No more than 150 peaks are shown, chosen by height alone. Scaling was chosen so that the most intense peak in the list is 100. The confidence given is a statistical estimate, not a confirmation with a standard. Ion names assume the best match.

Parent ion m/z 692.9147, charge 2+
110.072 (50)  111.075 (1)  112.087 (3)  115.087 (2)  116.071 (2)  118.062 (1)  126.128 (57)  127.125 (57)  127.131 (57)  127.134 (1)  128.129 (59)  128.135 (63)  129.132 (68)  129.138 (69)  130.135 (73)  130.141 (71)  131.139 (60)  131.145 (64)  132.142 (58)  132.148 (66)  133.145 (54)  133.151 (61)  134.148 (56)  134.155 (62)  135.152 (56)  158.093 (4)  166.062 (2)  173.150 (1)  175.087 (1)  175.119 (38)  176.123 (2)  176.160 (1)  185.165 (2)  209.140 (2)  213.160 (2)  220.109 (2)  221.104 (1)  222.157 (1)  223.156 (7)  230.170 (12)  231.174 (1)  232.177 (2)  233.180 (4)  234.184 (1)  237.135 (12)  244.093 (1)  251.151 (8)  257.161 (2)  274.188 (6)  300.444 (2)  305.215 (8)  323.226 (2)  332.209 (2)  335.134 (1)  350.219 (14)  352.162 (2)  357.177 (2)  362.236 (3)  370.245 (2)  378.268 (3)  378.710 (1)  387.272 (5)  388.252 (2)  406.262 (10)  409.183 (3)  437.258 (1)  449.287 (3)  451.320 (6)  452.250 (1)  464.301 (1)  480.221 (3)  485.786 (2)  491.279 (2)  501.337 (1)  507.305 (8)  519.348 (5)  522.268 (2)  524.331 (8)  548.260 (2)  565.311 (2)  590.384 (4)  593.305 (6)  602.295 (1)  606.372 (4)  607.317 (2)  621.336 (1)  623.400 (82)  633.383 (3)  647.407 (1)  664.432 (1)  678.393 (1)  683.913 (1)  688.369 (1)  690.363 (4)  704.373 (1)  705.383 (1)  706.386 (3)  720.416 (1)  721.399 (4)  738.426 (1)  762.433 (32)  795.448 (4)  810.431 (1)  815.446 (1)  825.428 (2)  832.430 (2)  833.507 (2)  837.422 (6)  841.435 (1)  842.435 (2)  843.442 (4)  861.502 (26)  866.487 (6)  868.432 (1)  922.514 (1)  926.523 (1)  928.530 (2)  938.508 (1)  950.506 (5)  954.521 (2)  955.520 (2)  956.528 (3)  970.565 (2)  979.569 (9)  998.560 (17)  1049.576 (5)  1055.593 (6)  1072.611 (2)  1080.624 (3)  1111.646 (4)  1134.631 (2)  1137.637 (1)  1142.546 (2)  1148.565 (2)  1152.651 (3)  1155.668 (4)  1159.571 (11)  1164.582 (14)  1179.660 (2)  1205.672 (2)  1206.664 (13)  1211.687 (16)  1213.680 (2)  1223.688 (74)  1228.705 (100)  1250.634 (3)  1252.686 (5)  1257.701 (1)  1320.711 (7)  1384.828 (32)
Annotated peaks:
175.119	y(1)
274.188	y(2)
387.272	y(3)
524.331	y(4)
623.400	y(5)
738.426	y(6)
795.448	y(7)
866.487	y(8)
979.569	y(9)
406.262	b(1)
519.348	b(2)
590.384	b(3)
647.407	b(4)
762.433	b(5)
861.502	b(6)
998.560	b(7)
1111.646	b(8)
158.093	y(1)-NH3
257.161	y(2)-NH3
370.245	y(3)-NH3
507.305	y(4)-NH3
606.372	y(5)-NH3
720.416	y(6)-H2O
721.399	y(6)-NH3
501.337	b(2)-H2O
378.268	a(1)
833.507	a(6)
970.565	a(7)
683.913	precursor-H2O^2+
1384.828	precursor
185.165	internal-IV-CO
209.140	internal-VH-CO
213.160	internal-IV
223.156	internal-HI-CO
237.135	internal-VH
244.093	internal-AGD
251.151	internal-HI
350.219	internal-VHI
352.162	internal-DVH
357.177	internal-LAGD
409.183	internal-GDVH
449.287	internal-VHIV
110.072	H immonium
112.087	R-NH3 immonium
305.215	whole tag
126.128	tag reporter
127.125	tag reporter
127.131	tag reporter
127.134	tag reporter
128.129	tag reporter
128.135	tag reporter
129.132	tag reporter
129.138	tag reporter
130.135	tag reporter
130.141	tag reporter
131.139	tag reporter
131.145	tag reporter
132.142	tag reporter
132.148	tag reporter
133.145	tag reporter
133.151	tag reporter
134.148	tag reporter
134.155	tag reporter
135.152	tag reporter
111.075	H immonium iso1
176.123	y(1) iso1
Peptide: (+304.21)-TLAGDVHIVR
Confidence: 0.99
Alternatives: none
Molecular formula: C55[13C]7H106N16[15N]2O17
Explained intensity: 79%
Cleavages seen: 9 of 9
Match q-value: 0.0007
From protein: Vacuolar protein sorting-associated protein 29 (VPS29, Q9UBQ0)
Species: Homo sapiens
Neutral mass: 1383.815 Da
Residues the ladder does not order: none

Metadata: The sample analysed here came from Homo sapiens. Protease used: trypsin. The mass spectrometer used for acquisition was Q Exactive HF-X. These are deconvoluted peaks, so an ion of higher charge, the precursor included, can appear at its 1+ m/z.